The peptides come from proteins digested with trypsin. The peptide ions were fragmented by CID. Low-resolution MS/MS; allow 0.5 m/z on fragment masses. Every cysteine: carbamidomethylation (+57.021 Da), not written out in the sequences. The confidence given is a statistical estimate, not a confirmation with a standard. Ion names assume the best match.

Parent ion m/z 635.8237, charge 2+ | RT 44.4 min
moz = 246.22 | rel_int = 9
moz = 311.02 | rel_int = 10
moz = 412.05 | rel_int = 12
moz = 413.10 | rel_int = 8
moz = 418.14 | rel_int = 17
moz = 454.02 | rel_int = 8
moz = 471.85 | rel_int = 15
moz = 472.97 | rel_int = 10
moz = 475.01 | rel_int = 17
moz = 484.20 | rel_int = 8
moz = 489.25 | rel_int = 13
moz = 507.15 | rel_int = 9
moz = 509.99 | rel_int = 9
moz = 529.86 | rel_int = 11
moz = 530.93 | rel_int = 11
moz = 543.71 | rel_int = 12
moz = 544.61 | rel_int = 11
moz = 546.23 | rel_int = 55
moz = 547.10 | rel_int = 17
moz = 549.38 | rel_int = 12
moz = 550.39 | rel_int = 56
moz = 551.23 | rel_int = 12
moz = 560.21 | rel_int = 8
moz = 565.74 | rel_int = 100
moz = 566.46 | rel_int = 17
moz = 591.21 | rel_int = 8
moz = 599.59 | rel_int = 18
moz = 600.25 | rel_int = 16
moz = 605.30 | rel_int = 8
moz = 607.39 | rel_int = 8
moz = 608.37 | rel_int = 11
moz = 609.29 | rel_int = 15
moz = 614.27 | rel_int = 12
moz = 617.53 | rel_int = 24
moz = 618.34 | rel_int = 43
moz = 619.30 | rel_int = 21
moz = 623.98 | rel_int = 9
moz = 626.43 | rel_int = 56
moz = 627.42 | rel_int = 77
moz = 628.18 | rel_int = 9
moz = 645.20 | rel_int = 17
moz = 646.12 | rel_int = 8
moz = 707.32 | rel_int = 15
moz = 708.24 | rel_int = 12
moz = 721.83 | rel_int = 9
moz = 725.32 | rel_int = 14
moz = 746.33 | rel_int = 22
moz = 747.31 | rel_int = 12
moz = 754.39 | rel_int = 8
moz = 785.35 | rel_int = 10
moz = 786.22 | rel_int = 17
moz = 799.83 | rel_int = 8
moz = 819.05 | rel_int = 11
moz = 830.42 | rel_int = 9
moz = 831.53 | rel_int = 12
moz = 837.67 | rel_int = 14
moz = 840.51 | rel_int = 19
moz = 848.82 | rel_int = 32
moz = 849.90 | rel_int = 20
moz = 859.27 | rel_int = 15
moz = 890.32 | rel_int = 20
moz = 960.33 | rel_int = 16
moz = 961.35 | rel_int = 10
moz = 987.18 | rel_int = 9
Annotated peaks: 418.14: y3, 489.25: y4, 546.23: y5, 645.20: y6, 746.33: y7, 859.27: y8, 960.33: y9, 311.02: b2, 412.05: b3, 725.32: b6, 484.20: b9^2+, 507.15: b4-H2O, 707.32: b6-H2O, 754.39: a7, 547.10: y5 M+1, 646.12: y6 M+1, 747.31: y7 M+1, 961.35: y9 M+1
Putative peptide: FYTLTVGANER
Reliability: secure
Mods: none
Chemical formula: C57H87N15O18
Theoretical neutral mass: 1269.6354 Da
Error: -2.0 ppm
Intensity explained: 24%
Measured neutral mass: 1269.633 Da
Residues the ladder does not order: F1-Y2, E10-R11